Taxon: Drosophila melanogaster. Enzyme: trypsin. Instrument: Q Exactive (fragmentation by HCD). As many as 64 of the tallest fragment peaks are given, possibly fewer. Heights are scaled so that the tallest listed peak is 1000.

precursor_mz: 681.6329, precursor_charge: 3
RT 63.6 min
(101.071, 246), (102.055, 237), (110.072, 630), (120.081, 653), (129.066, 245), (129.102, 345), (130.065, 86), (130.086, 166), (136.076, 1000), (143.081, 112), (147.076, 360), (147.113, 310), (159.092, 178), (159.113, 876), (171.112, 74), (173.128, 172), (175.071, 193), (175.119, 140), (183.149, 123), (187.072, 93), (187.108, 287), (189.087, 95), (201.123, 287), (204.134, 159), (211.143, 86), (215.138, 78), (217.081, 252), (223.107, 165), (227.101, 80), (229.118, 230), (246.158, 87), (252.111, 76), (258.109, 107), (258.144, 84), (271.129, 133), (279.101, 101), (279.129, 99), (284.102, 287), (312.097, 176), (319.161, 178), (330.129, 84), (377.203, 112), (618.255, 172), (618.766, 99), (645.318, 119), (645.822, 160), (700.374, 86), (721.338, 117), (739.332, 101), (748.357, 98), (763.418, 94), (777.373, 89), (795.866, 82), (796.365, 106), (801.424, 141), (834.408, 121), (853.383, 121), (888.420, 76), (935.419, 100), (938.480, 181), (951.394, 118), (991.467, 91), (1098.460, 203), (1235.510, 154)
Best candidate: SSYDLLEHFDDTQDTEK 99%
Formula: C87H127N21O36 | Calculated monoisotopic mass: 2041.8753 Da | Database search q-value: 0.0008 | Protein: LD29322p (Dmel\CG8507, Q9VH64) | Protein's organism: Drosophila melanogaster | Precursor neutral mass: 2041.877 Da | Peptide ends: one end was not made by the enzyme | Order not fixed by the main ion series: L6-E7, T12-D14, T15-E16
Matched peaks: 147.113 is y1 | 377.203 is y3 | 721.338 is y6 | 951.394 is y8 | 1098.460 is y9 | 1235.510 is y10 | 739.332 is y12²⁺ | 795.866 is y13²⁺ | 853.383 is y14²⁺ | 175.071 is b2 | 129.102 is y1-H2O | 130.086 is y1-NH3 | 258.144 is y2-H2O | 147.076 is a2 | 101.071 is imm. Q | 102.055 is imm. E | 110.072 is imm. H | 120.081 is imm. F | 136.076 is imm. Y | 796.365 is y13²⁺ iso1